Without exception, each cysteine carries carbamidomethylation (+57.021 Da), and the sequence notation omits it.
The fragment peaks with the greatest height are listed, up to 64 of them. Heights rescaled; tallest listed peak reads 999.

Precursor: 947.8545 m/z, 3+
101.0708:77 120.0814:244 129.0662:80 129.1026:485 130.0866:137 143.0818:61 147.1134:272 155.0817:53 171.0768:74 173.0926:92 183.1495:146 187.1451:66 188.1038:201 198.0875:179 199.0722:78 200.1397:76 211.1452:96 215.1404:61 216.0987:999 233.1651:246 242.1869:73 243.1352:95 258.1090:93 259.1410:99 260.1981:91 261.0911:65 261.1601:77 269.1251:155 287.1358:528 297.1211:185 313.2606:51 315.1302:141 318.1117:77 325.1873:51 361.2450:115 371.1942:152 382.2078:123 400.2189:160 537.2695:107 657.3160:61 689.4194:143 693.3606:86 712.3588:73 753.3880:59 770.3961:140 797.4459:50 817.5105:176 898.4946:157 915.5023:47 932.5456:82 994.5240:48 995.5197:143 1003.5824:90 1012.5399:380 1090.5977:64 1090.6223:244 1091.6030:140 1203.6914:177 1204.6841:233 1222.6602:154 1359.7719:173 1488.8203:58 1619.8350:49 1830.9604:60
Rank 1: NTAIEQLKNPIMEGVLSADKNTITIK
Estimated probability: 99%
Mods: none
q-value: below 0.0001
Protein match: Lipoprotein (TPHV1_20209, A0A0B7GVU3)
Residues: 202-227
Measured neutral mass: 2840.542 Da
Order not fixed by the main ion series: N1-T2, E5-Q6, P10-I11, G14-V15, N21-I23
Fragment annotation:
147.1134,y1 +K
260.1981,y2 +I
361.2450,y3 +T
689.4194,y6 +NTI
817.5105,y7 +K
932.5456,y8 +D
1003.5824,y9 +A
1090.6223,y10 +S
1203.6914,y11 +L
1359.7719,y13 +GV
1488.8203,y14 +E
1619.8350,y15 +M
915.5023,y17^2+ +PI
216.0987,b2 +NT
287.1358,b3 +A
400.2189,b4 +I
657.3160,b6 +EQ
770.3961,b7 +L
898.4946,b8 +K
1012.5399,b9 +N
1222.6602,b11 +PI
129.1026,y1-H2O
130.0866,y1-NH3
242.1869,y2-H2O
198.0875,b2-H2O
199.0722,b2-NH3
269.1251,b3-H2O
382.2078,b4-H2O
753.3880,b7-NH3
994.5240,b9-H2O
995.5197,b9-NH3
1091.6030,b10-H2O
1204.6841,b11-H2O
188.1038,a2
259.1410,a3
155.0817,internal-TA-H2O
173.0926,internal-TA
183.1495,internal-PI-CO
187.1451,internal-TI-CO
211.1452,internal-PI
215.1404,internal-TI
243.1352,internal-IE
258.1090,internal-EQ
261.0911,internal-ME
318.1117,internal-MEG
325.1873,internal-NPI
371.1942,internal-IEQ
101.0708,Q immonium

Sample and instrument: Experimental condition: material: cell pellet. The protease used was trypsin. Run on Q Exactive.